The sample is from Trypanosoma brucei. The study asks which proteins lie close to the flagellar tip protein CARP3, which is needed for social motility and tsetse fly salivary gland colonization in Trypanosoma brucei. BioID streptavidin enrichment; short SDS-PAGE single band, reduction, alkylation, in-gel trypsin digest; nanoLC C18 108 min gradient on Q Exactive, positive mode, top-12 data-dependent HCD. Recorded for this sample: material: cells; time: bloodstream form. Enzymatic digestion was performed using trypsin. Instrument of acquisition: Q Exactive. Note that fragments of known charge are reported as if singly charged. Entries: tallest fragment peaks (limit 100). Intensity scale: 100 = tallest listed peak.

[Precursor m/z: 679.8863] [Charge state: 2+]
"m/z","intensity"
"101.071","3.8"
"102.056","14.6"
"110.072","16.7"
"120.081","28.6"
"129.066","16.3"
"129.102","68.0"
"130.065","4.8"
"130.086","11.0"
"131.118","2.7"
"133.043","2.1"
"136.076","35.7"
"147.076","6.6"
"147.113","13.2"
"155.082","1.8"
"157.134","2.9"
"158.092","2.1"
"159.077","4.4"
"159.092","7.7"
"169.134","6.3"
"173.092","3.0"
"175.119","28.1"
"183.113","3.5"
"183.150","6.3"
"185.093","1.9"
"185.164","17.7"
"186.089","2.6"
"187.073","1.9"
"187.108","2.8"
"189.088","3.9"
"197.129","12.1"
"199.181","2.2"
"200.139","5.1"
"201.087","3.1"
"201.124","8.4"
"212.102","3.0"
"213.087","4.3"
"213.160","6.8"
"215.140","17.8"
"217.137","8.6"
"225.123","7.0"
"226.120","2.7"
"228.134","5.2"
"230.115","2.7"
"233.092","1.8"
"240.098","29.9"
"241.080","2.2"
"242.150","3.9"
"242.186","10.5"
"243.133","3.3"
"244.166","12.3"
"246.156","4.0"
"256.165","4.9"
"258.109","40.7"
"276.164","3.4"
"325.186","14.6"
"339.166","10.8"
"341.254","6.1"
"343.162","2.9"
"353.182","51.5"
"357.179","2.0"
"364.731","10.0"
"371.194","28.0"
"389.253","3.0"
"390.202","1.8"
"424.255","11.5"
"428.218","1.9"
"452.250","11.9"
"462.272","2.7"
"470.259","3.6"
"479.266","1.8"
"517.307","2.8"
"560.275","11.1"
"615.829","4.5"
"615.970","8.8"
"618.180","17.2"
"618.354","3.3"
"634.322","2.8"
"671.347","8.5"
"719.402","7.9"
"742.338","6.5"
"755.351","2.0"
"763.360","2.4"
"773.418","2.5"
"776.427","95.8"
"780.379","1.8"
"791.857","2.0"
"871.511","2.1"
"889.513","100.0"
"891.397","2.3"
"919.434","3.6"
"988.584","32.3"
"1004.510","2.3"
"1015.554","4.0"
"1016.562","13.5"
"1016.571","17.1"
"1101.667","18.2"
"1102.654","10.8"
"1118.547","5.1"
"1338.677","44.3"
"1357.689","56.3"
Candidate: EQLVLGTTQLTR
Probability: 0.99
Chemical formula: C58H103N17O20 | Error: +1.1 ppm | Backbone bonds with an ion: 10 of 11 | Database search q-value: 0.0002 | Measured neutral mass: 1357.758 Da | Order not shown by the fragments: E1-Q2
Matched peaks: imm. Q at 101.071 | a1+ at 102.056 | y1-NH3+ at 158.092 | internal GT at 159.077 | y1+ at 175.119 | internal LV-CO at 185.164 | internal LT-H2O at 197.129 | internal LV at 213.160 | internal LT at 215.140 | a2+ at 230.115 | b2-H2O+ at 240.098 | b2-NH3+ at 241.080 | internal QL at 242.150 | b2+ at 258.109 | y2+ at 276.164 | b3-H2O+ at 353.182 | b3+ at 371.194 | y3+ at 389.253 | b4-H2O+ at 452.250 | b4+ at 470.259 | y4+ at 517.307 | y5+ at 618.354 | y6+ at 719.402 | y7+ at 776.427 | y8-H2O+ at 871.511 | y8+ at 889.513 | y9+ at 988.584 | y10+ at 1101.667